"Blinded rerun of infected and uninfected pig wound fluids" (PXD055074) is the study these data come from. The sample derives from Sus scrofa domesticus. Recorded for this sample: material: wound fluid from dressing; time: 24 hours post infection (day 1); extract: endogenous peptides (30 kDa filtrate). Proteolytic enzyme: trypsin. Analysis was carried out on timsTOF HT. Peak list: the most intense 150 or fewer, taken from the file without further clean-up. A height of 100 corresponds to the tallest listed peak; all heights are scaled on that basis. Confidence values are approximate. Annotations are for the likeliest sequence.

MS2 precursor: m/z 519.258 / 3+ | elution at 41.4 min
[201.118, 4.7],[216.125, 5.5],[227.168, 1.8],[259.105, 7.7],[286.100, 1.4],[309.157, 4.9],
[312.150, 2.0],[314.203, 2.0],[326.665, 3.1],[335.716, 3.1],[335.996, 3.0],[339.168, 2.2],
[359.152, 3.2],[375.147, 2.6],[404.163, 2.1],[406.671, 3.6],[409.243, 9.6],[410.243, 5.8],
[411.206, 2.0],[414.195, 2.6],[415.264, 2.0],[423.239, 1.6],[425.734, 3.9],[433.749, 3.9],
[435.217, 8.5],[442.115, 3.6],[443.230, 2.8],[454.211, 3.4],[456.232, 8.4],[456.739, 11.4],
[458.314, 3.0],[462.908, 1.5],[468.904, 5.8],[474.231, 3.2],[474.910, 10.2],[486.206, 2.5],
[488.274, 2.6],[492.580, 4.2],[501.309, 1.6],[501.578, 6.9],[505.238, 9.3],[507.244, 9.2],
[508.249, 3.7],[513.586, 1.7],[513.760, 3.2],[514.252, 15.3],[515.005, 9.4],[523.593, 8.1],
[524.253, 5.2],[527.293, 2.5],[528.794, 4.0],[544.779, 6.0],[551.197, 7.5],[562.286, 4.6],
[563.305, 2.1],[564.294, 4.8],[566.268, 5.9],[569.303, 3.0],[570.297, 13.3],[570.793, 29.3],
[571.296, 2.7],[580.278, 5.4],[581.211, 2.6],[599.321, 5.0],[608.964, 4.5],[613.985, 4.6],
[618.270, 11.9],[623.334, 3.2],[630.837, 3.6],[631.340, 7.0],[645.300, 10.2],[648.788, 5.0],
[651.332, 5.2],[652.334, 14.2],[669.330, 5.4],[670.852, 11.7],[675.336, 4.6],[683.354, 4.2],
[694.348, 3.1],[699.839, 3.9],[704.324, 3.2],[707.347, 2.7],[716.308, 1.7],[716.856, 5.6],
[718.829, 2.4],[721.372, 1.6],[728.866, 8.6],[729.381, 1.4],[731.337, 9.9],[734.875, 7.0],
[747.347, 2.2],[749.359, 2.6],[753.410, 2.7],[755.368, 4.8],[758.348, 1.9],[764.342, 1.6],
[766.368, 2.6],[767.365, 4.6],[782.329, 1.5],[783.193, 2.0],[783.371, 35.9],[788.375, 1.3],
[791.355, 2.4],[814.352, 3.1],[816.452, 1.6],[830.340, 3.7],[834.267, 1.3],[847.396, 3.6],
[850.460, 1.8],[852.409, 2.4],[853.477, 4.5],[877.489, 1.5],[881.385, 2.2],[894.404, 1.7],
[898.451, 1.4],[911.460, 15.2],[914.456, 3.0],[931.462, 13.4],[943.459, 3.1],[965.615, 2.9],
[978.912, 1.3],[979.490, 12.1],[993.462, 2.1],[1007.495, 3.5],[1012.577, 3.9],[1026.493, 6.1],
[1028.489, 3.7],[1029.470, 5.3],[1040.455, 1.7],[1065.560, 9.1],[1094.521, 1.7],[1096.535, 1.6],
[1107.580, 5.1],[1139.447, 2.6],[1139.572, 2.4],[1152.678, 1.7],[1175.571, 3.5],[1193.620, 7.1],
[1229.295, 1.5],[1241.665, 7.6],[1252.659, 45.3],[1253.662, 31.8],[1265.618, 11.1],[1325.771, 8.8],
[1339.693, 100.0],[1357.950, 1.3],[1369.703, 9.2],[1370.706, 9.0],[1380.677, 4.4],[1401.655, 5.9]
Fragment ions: 409.243 y_3 +YVK; 652.334 y_5 +QD; 326.665 y_5(2+); 783.371 y_6 +M; 911.460 y_7 +K; 456.232 y_7(2+); 1026.493 y_8 +D; 513.760 y_8(2+); 1139.572 y_9 +L; 570.297 y_9(2+); 1252.659 y_10 +L; 1339.693 y_11 +S; 645.300 b_6; 507.244 y_4-NH3; 505.238 y_8-NH3(2+); 286.100 b_3-H2O; 513.586 precursor-NH3(3+); 508.249 y_4-NH3 iso1; 1253.662 y_10 iso1
Leading candidate: DTSLLDKMQDYVK (confidence 99%)
Formula: C67H110N16O24S
Share of listed intensity explained: 35%
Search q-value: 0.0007
Neutral mass: 1554.752 Da
Cleavage: one end was not made by the enzyme
Stretches of unproven order: D1-T2, Q9-D10, Y11-K13